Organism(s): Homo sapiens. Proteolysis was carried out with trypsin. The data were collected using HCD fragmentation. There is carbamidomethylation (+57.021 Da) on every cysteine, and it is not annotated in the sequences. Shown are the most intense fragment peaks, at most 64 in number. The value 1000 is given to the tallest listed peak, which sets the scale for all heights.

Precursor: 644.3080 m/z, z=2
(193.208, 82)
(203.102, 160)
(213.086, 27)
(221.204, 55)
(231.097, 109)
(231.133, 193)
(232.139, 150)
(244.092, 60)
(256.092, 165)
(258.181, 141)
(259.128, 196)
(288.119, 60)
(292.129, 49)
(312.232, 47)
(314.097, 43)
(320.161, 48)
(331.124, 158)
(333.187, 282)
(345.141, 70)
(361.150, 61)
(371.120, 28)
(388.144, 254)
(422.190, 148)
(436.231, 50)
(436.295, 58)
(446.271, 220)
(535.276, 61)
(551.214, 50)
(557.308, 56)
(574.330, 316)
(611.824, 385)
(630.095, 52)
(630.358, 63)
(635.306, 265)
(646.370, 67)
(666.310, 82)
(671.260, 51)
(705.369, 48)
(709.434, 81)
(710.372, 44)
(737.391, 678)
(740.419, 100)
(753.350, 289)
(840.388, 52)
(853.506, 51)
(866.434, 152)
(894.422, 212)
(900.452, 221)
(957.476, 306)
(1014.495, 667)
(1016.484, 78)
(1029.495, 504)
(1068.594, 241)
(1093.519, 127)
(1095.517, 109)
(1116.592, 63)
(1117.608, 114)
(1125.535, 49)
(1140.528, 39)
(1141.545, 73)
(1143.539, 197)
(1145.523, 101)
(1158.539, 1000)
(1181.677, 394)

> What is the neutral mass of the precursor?
It comes to 1286.601 Da, via (m/z − 1.00728) × 2.

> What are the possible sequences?
(+43.01)-TEGGYYQITGR
Reliability: probable
Also possible: none in contention

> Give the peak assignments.
232.139: y2
244.092: int. EGG
256.092: b2-H2O
331.124: b3
333.187: y3
388.144: b4
446.271: y4
574.330: y5
737.391: y6
900.452: y7
957.476: y8
1014.495: y9
1125.535: y10-H2O
1143.539: y10

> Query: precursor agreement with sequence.
With a calculated m/z of 644.3018, the error comes to +9.6 ppm.